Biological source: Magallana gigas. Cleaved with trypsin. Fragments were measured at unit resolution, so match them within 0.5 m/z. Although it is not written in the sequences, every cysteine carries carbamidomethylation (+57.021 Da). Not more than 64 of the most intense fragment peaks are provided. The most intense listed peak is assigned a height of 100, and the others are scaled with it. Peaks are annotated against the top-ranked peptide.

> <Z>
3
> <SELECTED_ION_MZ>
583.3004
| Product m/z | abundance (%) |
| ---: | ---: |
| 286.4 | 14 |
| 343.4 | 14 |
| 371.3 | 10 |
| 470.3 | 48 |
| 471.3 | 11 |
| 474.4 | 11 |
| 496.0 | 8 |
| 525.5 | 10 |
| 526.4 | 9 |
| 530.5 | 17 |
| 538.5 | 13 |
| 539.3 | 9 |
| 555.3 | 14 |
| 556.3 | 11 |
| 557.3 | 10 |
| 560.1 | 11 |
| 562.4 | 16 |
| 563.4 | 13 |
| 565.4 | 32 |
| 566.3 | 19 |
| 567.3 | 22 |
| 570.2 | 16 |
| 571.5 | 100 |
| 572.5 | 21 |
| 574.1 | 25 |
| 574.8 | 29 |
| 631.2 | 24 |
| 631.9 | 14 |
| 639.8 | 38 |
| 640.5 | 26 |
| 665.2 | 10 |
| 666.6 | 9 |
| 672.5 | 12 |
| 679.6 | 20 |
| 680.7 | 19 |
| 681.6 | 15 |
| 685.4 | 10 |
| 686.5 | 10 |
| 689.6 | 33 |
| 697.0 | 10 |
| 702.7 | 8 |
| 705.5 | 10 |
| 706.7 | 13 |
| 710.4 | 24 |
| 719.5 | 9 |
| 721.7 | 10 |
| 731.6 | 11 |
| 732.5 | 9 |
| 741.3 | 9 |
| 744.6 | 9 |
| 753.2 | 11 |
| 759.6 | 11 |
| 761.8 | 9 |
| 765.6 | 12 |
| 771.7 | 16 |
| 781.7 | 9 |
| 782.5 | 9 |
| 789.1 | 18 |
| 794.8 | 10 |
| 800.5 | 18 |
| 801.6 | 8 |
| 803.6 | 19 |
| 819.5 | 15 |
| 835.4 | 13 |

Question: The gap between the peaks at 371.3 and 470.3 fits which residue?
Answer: Between the peaks lies a gap of 99.0, matching valine (V), for which the residue mass is 99.1.

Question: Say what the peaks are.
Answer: 571.5 y5, 470.3 b5, 639.8 y11²⁺, 689.6 y12²⁺, 572.5 y5+i, 803.6 y14²⁺, 800.5 y7, 835.4 b8, 672.5 b7 or b13-H2O²⁺, 471.3 b5+i, 474.4 y4, 371.3 b4, 685.4 y6, 801.6 y7+i

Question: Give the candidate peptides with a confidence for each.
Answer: AADLVSDYLDNPSVLR
Reliability: 99%

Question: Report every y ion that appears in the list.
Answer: y4, y5, y6, y7, y11, y12 and y14.

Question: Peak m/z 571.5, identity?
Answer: The signal at m/z 571.5 corresponds to y5, namely the last 5 residues (PSVLR), charge 1+.

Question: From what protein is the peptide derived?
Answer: Uncharacterized protein (A0A8W8NX65), residues 231 to 246; number of other genes with the same peptide: 2.